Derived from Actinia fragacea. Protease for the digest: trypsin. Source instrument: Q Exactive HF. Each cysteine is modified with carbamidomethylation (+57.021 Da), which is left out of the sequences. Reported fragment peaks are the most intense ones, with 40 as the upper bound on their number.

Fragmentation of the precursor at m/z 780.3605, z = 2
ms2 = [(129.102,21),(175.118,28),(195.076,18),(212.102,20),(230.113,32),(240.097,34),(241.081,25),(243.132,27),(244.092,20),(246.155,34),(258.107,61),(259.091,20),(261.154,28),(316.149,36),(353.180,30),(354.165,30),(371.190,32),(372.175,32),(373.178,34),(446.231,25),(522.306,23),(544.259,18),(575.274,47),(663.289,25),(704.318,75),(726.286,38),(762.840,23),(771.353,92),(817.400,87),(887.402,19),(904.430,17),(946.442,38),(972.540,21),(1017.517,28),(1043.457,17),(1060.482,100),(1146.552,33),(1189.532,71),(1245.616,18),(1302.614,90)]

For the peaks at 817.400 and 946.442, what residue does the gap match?
A gap of 129.042 fits glutamate (E), residue mass 129.043.

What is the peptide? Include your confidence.
QELENELEEAEAR
Assignment confidence: very strong, 99%

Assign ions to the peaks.
175.12 (y1), 246.16 (y2), 446.23 (y4), 575.27 (y5), 704.32 (y6), 817.40 (y7), 946.44 (y8), 1060.48 (y9), 1189.53 (y10), 1302.61 (y11), 258.11 (b2), 371.19 (b3), 1043.46 (y9-NH3), 240.10 (b2-H2O), 241.08 (b2-NH3), 353.18 (b3-H2O), 354.17 (b3-NH3), 726.29 (b6-NH3), 230.11 (a2), 771.35 (precursor-H2O++), 243.13 (int. EL), 244.09 (int. EN), 259.09 (int. EE), 372.18 (int. ELE)

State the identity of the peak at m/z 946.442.
At m/z 946.442: y8, corresponding to the last 8 residues (ELEEAEAR), charge 1+.

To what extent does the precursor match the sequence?
That is an error of -3.0 ppm, since the calculated m/z is 780.3628.

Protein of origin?
Tropomyosin-like (LOC116303629, A0A6P8IPS3, Actinia tenebrosa), residues 128 to 140.